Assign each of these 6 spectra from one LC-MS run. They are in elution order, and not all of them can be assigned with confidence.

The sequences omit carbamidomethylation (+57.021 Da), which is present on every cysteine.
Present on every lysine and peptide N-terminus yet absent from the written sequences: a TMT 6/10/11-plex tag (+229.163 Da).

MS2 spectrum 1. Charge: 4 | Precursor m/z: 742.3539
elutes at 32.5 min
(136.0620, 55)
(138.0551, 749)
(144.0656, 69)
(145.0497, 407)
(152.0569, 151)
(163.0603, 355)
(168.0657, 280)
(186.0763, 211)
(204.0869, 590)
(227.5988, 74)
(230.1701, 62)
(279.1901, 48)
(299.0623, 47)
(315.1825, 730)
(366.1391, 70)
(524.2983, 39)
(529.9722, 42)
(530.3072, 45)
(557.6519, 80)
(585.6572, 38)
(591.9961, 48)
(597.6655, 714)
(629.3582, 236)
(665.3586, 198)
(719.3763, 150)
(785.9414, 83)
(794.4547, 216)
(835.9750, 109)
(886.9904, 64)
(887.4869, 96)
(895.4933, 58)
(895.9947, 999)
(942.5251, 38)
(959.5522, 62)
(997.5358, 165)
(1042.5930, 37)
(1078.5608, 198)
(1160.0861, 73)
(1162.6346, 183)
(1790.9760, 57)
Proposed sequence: not identified

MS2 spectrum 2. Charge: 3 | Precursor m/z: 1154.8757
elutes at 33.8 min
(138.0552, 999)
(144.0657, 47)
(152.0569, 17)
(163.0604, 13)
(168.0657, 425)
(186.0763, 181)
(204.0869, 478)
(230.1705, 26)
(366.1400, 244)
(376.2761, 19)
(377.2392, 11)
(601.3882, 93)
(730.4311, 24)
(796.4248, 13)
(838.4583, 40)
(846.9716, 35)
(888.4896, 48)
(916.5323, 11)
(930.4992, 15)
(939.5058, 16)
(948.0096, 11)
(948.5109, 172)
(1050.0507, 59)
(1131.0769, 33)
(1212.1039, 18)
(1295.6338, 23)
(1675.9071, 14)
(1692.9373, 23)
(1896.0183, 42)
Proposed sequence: FANNTSVEPQK plus an N-glycan near 1769 Da; its composition is open, taking the precursor as the M+1 isotope peak [0.90]
Explained peaks:
ion	m/z
y1	376.2761
y3	601.3882
y4	730.4311
y6	916.5323
b1	377.2392
ox HexNAc fragment	138.0552
ox HexNAc fragment	144.0657
ox HexNAc-2H2O	168.0657
ox HexNAc-H2O	186.0763
ox HexNAc	204.0869
ox HexHexNAc	366.1400
Y0++	846.9716
Y1++	948.5109
Y2++	1050.0507
Y3++	1131.0769
Y4++	1212.1039
Y0	1692.9373
Y1	1896.0183
cleaved tag	230.1705

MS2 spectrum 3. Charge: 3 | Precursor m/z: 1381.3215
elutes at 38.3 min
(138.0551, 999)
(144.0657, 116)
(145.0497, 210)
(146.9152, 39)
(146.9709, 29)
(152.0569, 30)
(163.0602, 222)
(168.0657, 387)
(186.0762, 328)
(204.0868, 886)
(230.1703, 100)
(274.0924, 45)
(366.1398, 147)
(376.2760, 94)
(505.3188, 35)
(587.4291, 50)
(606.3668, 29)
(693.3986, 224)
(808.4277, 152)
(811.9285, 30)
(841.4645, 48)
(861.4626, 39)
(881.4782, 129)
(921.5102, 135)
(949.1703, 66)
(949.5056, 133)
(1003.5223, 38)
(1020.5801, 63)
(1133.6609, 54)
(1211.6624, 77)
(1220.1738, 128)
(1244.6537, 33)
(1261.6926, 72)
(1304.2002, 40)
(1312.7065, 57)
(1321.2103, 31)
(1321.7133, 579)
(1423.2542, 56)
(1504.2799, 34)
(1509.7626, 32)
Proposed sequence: KTNQSCELVIDSTEK plus an N-glycan near 1703 Da; its composition is open [0.90]
Explained peaks:
ion	m/z
y1	376.2760
y2	505.3188
y3	606.3668
y4	693.3986
y5	808.4277
y6	921.5102
y7	1020.5801
y8	1133.6609
y11	1509.7626
b1	587.4291
ox HexNAc fragment	138.0551
ox HexNAc fragment	144.0657
ox HexNAc-2H2O	168.0657
ox HexNAc-H2O	186.0762
ox HexNAc	204.0868
ox HexHexNAc	366.1398
Y1+++	881.4782
Y2+++	949.1703
Y0++	1220.1738
Y1++	1321.7133
Y2++	1423.2542
Y3++	1504.2799
cleaved tag	230.1703
Y2+++ iso1	949.5056

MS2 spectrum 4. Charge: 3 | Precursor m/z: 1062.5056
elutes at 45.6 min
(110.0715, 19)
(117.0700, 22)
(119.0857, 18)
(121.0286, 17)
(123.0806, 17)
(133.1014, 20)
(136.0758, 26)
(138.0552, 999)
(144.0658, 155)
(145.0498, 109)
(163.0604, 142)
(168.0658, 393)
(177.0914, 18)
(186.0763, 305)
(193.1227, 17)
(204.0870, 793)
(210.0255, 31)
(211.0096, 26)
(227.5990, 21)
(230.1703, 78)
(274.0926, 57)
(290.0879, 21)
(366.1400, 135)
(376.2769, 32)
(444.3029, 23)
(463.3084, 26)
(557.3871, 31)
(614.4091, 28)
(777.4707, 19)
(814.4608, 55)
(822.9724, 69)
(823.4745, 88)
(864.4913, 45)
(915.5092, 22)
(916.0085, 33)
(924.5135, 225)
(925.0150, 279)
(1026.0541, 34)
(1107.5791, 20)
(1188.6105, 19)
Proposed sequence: TLLGYYNQSK plus an N-glycan near 1541 Da; its composition is open [0.90]
Explained peaks:
ion	m/z
y1	376.2769
y2	463.3084
b2	444.3029
b3	557.3871
b4	614.4091
b5	777.4707
ox HexNAc fragment	138.0552
ox HexNAc fragment	144.0658
ox HexNAc-2H2O	168.0658
ox HexNAc-H2O	186.0763
ox HexNAc	204.0870
ox HexHexNAc	366.1400
Y0++	822.9724
Y1++	924.5135
Y2++	1026.0541
immonium Y	136.0758
cleaved tag	230.1703
Y0++ iso1	823.4745
Y1++ iso1	925.0150

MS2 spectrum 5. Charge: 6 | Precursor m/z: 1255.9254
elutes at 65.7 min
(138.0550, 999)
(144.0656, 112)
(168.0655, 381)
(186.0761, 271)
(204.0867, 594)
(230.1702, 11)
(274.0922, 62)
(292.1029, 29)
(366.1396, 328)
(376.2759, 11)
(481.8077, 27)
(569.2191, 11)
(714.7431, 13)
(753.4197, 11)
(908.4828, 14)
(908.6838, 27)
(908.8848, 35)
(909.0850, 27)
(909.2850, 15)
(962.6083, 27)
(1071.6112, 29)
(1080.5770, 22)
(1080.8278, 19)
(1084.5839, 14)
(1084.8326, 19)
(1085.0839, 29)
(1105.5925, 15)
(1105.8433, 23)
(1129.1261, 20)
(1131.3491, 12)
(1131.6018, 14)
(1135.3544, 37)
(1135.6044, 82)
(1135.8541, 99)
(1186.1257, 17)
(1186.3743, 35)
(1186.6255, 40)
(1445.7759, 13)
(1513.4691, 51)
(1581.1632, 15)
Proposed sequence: none found

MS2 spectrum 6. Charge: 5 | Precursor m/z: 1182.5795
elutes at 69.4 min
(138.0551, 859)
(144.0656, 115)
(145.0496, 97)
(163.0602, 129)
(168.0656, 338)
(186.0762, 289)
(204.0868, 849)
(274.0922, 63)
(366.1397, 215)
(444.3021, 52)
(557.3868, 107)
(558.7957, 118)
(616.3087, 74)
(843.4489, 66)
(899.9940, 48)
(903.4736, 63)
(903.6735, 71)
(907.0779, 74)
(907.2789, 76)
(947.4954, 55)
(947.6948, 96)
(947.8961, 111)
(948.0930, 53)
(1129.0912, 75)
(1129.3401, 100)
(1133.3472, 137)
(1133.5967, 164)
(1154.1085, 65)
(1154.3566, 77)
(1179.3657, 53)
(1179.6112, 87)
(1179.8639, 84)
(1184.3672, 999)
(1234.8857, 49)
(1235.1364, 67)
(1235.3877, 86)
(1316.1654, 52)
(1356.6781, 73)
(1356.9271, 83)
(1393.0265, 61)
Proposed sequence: no reliable match

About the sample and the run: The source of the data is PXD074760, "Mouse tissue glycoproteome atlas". Sampled organism(s): Mus musculus. Sample conditions: strain: C57BL/6N; material: small intestine; extract: glycopeptide enriched (ZIC-HILIC); sex: 5 male and 5 female mice plus pooled reference in one TMT set. Enzyme: trypsin. Acquired on Orbitrap Exploris 240 with HCD.